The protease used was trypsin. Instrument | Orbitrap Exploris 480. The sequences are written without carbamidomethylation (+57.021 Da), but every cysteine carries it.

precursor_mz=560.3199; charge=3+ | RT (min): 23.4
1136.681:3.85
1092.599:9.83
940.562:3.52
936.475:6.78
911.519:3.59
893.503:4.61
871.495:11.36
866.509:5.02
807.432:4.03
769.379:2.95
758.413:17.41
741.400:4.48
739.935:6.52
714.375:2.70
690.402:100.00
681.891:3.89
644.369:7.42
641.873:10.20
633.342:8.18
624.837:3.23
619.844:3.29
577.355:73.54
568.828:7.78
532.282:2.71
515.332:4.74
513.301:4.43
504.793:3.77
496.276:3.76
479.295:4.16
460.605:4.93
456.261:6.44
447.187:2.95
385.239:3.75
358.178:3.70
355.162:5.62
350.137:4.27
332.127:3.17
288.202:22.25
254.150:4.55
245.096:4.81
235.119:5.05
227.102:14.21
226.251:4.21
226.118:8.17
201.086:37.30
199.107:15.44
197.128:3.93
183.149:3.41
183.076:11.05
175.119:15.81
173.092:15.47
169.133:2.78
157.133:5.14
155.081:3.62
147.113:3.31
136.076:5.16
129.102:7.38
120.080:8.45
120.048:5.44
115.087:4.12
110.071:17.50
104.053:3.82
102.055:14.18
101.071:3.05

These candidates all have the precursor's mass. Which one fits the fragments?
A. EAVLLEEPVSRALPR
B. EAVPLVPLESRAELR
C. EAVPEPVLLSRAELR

(C)
The matched b and y ions number 4 for A, 6 for B and 8 for C.

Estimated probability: 0.99
Peak annotations:
ion	m/z
y(1)	175.119
y(2)	288.202
y(8)^2	479.295
y(10)^2	577.355
y(11)^2	641.873
y(12)^2	690.402
y(12)^3	460.605
y(13)^2	739.935
b(2)	201.086
y(8)-NH3	940.562
y(10)-NH3	1136.681
y(12)-NH3^2	681.891
b(2)-H2O	183.076
a(1)	102.055
a(2)	173.092
int. VP-CO	169.133
int. VP	197.128
int. PE-CO	199.107
int. PE	227.102